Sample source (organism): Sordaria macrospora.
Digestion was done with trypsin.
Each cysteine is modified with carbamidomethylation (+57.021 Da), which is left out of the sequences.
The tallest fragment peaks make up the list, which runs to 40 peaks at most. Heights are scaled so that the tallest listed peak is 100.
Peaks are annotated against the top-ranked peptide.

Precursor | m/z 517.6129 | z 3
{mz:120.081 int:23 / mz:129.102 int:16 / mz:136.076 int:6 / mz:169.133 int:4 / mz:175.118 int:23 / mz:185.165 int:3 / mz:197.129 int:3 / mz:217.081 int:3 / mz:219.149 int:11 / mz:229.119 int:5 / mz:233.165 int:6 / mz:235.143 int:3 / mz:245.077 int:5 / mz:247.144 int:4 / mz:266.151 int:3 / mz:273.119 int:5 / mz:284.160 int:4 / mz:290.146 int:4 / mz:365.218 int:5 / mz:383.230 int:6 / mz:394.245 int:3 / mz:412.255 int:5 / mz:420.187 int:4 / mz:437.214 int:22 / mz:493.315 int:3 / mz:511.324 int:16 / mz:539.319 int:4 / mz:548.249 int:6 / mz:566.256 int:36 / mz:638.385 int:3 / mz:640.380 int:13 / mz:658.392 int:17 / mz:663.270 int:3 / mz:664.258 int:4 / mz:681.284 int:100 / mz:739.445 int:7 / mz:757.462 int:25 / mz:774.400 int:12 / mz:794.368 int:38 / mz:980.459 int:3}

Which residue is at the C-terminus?
R (arginine).

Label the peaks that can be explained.
175.118: y1, 290.146: y2, 437.214: y3, 566.256: y4, 681.284: y5, 794.368: y6, 980.459: y8, 247.144: b2, 658.392: b6, 757.462: b7, 273.119: y2-NH3, 420.187: y3-NH3, 548.249: y4-H2O, 663.270: y5-H2O, 664.258: y5-NH3, 640.380: b6-H2O, 739.445: b7-H2O, 219.149: a2, 169.133: internal PV-CO, 197.129: internal PV, 217.081: internal DE-CO, 229.119: internal ID, 245.077: internal DE, 266.151: internal PVS-H2O, 284.160: internal PVS, 383.230: internal PVSV, 412.255: internal KPVS, 120.081: Imm-F

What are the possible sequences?
FVKPVSVIDEFDR
P(correct): 99%

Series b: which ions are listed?
b2, b6 and b7.